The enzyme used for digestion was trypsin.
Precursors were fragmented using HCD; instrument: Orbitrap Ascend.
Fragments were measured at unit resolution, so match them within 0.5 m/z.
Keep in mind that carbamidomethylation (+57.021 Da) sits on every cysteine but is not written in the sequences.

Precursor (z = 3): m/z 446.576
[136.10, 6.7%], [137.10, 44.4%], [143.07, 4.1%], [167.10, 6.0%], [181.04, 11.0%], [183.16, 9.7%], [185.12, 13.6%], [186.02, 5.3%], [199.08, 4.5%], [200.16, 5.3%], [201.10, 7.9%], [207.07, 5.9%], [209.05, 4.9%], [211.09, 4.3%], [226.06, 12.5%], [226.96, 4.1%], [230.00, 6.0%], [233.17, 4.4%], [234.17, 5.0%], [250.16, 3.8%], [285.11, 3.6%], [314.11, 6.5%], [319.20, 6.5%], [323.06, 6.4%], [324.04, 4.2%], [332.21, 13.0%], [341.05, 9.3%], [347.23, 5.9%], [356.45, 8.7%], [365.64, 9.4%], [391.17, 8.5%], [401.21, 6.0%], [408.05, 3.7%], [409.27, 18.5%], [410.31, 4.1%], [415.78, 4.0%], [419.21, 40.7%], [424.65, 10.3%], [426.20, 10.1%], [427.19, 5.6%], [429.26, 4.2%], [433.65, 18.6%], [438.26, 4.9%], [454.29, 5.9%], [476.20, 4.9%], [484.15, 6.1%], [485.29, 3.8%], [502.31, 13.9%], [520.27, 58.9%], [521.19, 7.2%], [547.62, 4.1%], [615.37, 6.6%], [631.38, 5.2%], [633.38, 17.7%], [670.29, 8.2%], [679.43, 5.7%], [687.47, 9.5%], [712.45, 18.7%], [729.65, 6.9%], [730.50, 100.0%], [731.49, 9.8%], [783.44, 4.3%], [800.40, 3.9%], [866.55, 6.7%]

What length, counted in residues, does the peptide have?
It contains 11 residues.

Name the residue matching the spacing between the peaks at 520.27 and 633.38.
Observed difference: 113.11. Matching residue: leucine or isoleucine (L/I). Residue mass: 113.08.

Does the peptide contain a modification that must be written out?
Yes, a heavy SILAC label on K5 and a heavy SILAC label on R11.

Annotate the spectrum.
y1	185.12
y2	332.21
y3	419.21
y4	520.27
y5	633.38
y6	730.50
y7	866.55
y7²⁺	433.65
y4-H2O	502.31
y5-H2O	615.37
y6-H2O	712.45
b2-H2O	226.06
b3-H2O	341.05
b4-H2O	454.29
b7-H2O	800.40
y6²⁺ or y9³⁺	365.64
y4 isotope	521.19
y6 isotope	731.49

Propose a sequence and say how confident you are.
- ENDIK[Label:13C(6)15N(2)]PLTSFR[Label:13C(6)15N(4)]: 99%

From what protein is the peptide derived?
Delta(14)-sterol reductase LBR (LBR, Q14739), residues 51 to 61.

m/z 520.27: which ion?
The identity of the m/z 520.27 peak is y4: the last 4 residues (TSFR), charge 1+.

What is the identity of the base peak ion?
The peak at m/z 730.50 comes from y6, that is, the last 6 residues (PLTSFR), charge 1+.

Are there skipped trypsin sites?
There are none.